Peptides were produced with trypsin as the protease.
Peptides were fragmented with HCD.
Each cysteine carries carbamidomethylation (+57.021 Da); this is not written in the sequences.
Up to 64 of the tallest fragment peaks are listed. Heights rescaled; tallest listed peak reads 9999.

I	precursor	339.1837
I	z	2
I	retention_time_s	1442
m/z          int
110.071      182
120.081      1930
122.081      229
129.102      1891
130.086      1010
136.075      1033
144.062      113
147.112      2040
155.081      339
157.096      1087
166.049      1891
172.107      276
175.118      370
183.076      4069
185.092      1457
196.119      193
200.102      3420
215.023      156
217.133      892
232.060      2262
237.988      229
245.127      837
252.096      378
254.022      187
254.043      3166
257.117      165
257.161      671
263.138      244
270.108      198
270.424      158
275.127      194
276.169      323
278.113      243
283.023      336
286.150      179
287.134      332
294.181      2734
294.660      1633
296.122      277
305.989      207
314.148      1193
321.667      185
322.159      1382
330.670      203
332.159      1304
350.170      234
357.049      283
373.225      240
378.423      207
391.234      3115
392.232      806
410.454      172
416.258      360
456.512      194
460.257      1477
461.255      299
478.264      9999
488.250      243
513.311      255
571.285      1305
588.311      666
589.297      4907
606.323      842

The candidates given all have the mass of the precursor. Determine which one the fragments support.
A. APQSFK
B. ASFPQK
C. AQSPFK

Selected: C, AQSPFK. Series b and y, matched ions: 3 for A, 2 for B and 7 for C.

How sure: 99%
Assigned peaks: immonium F 120.081 | y1-H2O 129.102 | y1-NH3 130.086 | y1 147.112 | SP-CO internal 157.096 | a2 172.107 | b2-NH3 183.076 | SP internal 185.092 | b2 200.102 | PF-CO internal 217.133 | PF internal 245.127 | b3-NH3 270.108 | y2-H2O 276.169 | b3 287.134 | y2 294.181 | y5-H2O^2 294.660 | SPF-H2O internal 314.148 | precursor-NH3^2 330.670 | SPF internal 332.159 | y3-H2O 373.225 | y3 391.234 | y4-H2O 460.257 | y4 478.264 | y5-H2O 588.311 | y5-NH3 589.297 | y5 606.323